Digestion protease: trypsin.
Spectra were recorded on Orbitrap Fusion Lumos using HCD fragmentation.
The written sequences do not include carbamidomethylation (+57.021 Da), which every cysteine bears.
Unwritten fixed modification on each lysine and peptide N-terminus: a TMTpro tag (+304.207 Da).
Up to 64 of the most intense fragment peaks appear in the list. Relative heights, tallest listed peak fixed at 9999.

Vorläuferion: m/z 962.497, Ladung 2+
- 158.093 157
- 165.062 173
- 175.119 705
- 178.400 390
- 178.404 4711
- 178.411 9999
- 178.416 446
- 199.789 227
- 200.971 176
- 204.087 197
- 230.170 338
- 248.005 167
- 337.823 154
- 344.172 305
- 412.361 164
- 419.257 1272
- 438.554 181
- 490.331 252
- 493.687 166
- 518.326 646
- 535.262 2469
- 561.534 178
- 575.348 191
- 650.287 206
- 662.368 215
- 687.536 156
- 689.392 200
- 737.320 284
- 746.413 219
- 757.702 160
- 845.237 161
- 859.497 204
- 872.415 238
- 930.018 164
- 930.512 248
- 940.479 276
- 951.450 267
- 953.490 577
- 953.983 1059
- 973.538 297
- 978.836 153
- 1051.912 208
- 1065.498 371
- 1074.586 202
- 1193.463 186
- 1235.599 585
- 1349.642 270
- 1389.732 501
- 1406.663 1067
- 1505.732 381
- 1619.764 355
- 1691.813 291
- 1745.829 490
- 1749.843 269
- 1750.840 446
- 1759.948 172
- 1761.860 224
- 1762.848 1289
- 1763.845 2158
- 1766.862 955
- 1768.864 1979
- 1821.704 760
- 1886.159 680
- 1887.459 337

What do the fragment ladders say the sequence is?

From precursor m/z 962.497 and charge 2+, the neutral mass comes to 1922.979 Da.

y-ion ladder, read starting at the C-terminus, from H2O plus a proton (19.018):
y1 175.119: +156.101 = R
y 535.262: +360.143 = an unassigned stretch
y 650.287: +115.025 = D
y 737.320: +87.033 = S
y 951.450: +214.130 = perhaps L/I + T (order unknown)
y 1065.498: +114.048 = N
y 1235.599: +170.101 = perhaps A + V, or G + L/I (order unknown)
y 1349.642: +114.043 = N
y 1406.663: +57.021 = G
y 1505.732: +99.069 = V
Beyond the last y ion, up to the whole peptide (MH+): 418.25 = N with the terminal +304.21

b series, N-terminal residue first, counted from a proton (1.007):
b1 419.257: +418.250 = N with the terminal +304.21
b2 518.326: +99.069 = V
b3 575.348: +57.022 = G
b4 689.392: +114.044 = N
b5 746.413: +57.021 = G
b6 859.497: +113.084 = L/I
b7 973.538: +114.041 = N
b8 1074.586: +101.048 = T
b 1389.732: +315.146 = an unassigned stretch

From b 1074.586, y 737.320 and the neutral mass: 113.09 = L/I

Partial sequence: NVGNGLNTLSD[360.143 Da]R. Mass does not tell L from I, so L stands for either.

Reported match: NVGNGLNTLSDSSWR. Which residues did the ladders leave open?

SSW weighs 360.143, for the gap of 360.143.
Calculated mass 1922.977 Da; observed 1922.979 Da.

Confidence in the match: 99%
Peak labels:
m/z 158.09: y1-NH3
m/z 175.12: y1
m/z 344.17: y2-NH3
m/z 419.26: b1
m/z 490.33: a2
m/z 518.33: b2
m/z 535.26: y4
m/z 575.35: b3
m/z 650.29: y5
m/z 689.39: b4
m/z 737.32: y6
m/z 746.41: b5
m/z 859.50: b6
m/z 951.45: y8
m/z 953.49: parent-H2O++
m/z 953.98: parent-NH3++
m/z 973.54: b7
m/z 1065.50: y9
m/z 1074.59: b8
m/z 1235.60: y11
m/z 1349.64: y12
m/z 1389.73: b11
m/z 1406.66: y13
m/z 1505.73: y14